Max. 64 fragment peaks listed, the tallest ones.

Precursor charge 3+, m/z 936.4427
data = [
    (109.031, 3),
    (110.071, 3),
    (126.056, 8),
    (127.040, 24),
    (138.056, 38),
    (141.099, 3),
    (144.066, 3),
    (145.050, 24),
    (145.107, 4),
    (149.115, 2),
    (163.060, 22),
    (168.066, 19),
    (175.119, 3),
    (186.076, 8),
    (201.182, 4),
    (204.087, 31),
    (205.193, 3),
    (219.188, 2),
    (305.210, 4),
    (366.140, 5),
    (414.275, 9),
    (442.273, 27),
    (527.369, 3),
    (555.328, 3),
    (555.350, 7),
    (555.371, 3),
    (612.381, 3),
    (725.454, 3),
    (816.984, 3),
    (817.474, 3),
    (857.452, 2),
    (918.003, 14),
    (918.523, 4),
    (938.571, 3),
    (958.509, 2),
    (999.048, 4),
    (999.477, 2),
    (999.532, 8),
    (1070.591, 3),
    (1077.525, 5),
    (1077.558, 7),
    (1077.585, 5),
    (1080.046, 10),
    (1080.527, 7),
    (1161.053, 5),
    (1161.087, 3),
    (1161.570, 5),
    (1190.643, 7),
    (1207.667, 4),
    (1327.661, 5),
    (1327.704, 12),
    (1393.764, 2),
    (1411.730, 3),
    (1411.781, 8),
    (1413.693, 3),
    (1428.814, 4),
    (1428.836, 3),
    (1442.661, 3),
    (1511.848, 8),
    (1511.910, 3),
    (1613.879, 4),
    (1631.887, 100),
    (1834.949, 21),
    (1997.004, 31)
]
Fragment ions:
- 175.119: y(1) +R
- 442.273: b(1) +(itraq8)-H
- 555.350: b(2) +I
- 612.381: b(3) +G
- 725.454: b(4) +I
- 938.571: b(6) +NV
- 857.452: y(8)-17
- 414.275: a(1)
- 527.369: a(2)
- 138.056: ox HexNAc fragment
- 144.066: ox HexNAc fragment
- 168.066: ox HexNAc-2H2O
- 186.076: ox HexNAc-H2O
- 204.087: ox HexNAc
- 366.140: ox HexHexNAc
- 918.003: Y2^2+
- 1080.046: Y4^2+
- 1161.087: Y5^2+
- 1428.814: Y0
- 1631.887: Y1
- 1834.949: Y2
- 1997.004: Y3
- 110.071: imm H
Best hit: (itraq8)-HIGINVN(HexNAc2Hex6)TTR (highly likely, 90%)
Modifications: an iTRAQ 8-plex tag on the N-terminus and an N-glycan of composition HexNAc2Hex6 on N7
Elemental formula: C106[13C]7H191N22[15N]O58
Protein match: Agglutinin (Ahy_B09g099017, A0A444XSM6)
Position in protein: 182-191
Measured neutral mass: 2806.306 Da
Order not shown by the fragments: N5-V6, N7-T9

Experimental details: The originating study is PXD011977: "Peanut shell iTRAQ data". Sample species: Arachis hypogaea. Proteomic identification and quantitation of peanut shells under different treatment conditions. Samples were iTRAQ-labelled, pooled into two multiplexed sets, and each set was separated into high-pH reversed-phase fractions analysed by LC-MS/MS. Recorded for this sample: run type: fraction series; material: shell; extract: high-pH reversed-phase peptide fraction; itraq channels: mixed treatment conditions. The digest was prepared with trypsin. These spectra were measured on TripleTOF 5600.